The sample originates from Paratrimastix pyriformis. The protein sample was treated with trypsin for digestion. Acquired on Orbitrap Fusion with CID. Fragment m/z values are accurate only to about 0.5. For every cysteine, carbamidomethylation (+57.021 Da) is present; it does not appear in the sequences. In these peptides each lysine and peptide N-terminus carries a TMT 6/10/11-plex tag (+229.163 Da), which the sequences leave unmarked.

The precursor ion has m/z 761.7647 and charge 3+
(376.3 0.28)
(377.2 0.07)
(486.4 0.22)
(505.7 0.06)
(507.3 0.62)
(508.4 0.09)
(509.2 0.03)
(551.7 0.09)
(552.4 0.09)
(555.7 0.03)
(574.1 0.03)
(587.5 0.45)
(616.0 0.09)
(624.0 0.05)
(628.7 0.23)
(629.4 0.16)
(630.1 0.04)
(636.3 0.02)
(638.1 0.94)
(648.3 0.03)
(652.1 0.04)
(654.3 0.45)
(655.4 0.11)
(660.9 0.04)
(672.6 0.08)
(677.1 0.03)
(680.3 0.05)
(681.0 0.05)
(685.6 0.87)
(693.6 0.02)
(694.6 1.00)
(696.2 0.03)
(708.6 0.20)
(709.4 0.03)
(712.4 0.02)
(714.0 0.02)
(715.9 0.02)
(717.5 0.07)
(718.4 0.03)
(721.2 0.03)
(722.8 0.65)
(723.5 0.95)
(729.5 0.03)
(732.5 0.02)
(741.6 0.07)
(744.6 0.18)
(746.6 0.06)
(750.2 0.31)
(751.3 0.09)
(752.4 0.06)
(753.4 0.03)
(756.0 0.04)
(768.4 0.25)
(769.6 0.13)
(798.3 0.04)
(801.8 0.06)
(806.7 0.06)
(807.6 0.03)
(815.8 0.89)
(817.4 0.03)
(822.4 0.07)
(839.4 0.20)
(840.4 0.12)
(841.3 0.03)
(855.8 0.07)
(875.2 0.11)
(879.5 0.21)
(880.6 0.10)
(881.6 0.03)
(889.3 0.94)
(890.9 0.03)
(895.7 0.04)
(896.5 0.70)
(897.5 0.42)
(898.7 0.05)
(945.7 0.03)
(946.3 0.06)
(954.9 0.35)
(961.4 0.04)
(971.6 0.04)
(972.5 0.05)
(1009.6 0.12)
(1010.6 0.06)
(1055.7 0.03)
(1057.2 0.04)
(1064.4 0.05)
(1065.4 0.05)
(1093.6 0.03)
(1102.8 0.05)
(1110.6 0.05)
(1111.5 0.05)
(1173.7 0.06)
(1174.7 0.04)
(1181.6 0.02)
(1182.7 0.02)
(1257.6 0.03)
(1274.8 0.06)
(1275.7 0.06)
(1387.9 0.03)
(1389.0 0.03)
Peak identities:
694.6  b(10)²⁺
638.1  b(9)²⁺
889.3  b(14)²⁺
815.8  b(13)²⁺
685.6  b(10)-H2O²⁺
896.5  y(6)
722.8  b(11)²⁺
507.3  y(2)
587.5  b(8)²⁺
654.3  y(3)
897.5  y(6)+i
954.9  b(15)²⁺
376.3  y(1)
768.4  y(4)
486.4  b(6)²⁺
879.5  y(6)-NH3
839.4  y(5)
1009.6  y(7)
840.4  y(5)+i
655.4  y(3)+i
880.6  y(6)-NH3+i
508.4  y(2)+i
551.7  b(7)²⁺
822.4  y(5)-NH3
377.2  y(1)+i
1274.8  b(9)
1010.6  y(7)+i
1173.7  b(8)
1110.6  y(8)
1174.7  b(8)+i
971.6  b(6)
729.5  b(4)
1181.6  y(9)
636.3  y(3)-H2O
Candidate: RPVFLEMATLGANFMK
Confidence: very high, 99%
Modifications: only the fixed ones | Elemental formula: C99[13C]8H173N23[15N]2O25S2 | Calculated monoisotopic mass: 2282.2685 Da | Error: +1.7 ppm | Explained intensity: 69% | Bonds covered: 11 of 15 | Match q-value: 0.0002 | From protein: N-acylglucosamine 2-epimerase (PAPYR_3440, A0ABQ8UMJ9) | Organism: Paratrimastix pyriformis | Neutral mass: 2282.272 Da | Order not shown by the fragments: R1-F4, L5-E6